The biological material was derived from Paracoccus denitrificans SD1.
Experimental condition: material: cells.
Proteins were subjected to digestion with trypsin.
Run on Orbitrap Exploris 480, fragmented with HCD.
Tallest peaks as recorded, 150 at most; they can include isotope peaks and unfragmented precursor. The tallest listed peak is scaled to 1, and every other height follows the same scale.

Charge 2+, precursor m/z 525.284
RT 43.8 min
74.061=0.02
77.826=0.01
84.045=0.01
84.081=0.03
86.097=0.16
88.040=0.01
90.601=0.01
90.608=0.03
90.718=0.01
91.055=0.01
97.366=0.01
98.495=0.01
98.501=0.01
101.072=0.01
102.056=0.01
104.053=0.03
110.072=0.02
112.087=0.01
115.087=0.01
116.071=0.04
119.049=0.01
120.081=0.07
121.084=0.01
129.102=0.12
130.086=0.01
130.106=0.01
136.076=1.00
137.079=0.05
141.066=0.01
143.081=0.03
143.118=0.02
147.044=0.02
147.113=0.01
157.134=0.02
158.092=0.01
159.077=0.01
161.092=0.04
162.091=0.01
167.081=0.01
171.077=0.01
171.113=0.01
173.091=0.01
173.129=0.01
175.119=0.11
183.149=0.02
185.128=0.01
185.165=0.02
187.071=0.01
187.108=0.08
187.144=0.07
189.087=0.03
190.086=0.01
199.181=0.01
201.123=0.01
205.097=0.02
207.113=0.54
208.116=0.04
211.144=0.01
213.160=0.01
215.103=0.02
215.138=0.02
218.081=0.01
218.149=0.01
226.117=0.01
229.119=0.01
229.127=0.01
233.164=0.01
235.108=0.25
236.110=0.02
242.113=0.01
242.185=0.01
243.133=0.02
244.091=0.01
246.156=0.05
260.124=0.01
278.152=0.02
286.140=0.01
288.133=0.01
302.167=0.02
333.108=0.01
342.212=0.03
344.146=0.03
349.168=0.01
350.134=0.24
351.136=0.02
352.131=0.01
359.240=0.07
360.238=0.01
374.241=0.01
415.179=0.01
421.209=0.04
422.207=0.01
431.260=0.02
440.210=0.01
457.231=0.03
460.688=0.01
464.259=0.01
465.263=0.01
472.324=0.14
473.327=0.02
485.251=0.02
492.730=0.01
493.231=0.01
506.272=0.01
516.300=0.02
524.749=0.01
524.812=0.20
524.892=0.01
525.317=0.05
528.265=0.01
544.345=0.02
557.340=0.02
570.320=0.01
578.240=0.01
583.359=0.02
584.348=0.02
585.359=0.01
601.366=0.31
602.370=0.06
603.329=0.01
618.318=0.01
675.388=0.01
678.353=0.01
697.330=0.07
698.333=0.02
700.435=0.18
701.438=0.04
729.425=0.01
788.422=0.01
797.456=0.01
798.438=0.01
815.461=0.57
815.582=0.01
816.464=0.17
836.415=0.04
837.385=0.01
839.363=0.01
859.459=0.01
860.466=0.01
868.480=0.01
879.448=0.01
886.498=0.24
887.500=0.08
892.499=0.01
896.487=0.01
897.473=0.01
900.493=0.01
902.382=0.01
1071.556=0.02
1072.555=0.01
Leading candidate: YADVEIIAR
Confidence: confident
Also possible: n/a
PTMs: none
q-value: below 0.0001
Protein: Toluene tolerance family protein (Pden_2034, A1B3N2)
Assigned peaks:
E-H2O immonium 84.045
L/I immonium 86.097
D immonium 88.040
E immonium 102.056
R-NH3 immonium 112.087
Y immonium 136.076
Y immonium isotope 137.079
int(IA-CO) 157.134
y1-NH3 158.092
int(AD-CO) 159.077
y1 175.119
int(IA) 185.128
int(AD) 187.071
int(DV-CO) 187.108
int(VE-CO) 201.123
a2 207.113
a2 isotope 208.116
int(DV) 215.103
int(EI-CO) 215.138
int(VE) 229.119
y2-NH3 229.127
b2 235.108
b2 isotope 236.110
int(EI) 243.133
y2 246.156
int(ADV) 286.140
y3-NH3 342.212
int(DVE) 344.146
b3 350.134
b3 isotope 351.136
y3 359.240
int(ADVE) 415.179
int(DVEI) 457.231
y4 472.324
y4 isotope 473.327
b5 578.240
y5-H2O 583.359
y5 601.366
y5 isotope 602.370
y6 700.435
y6 isotope 701.438
y7-H2O 797.456
y7-NH3 798.438
y7 815.461
y7 isotope 816.464
y8-H2O 868.480
y8 886.498
y8 isotope 887.500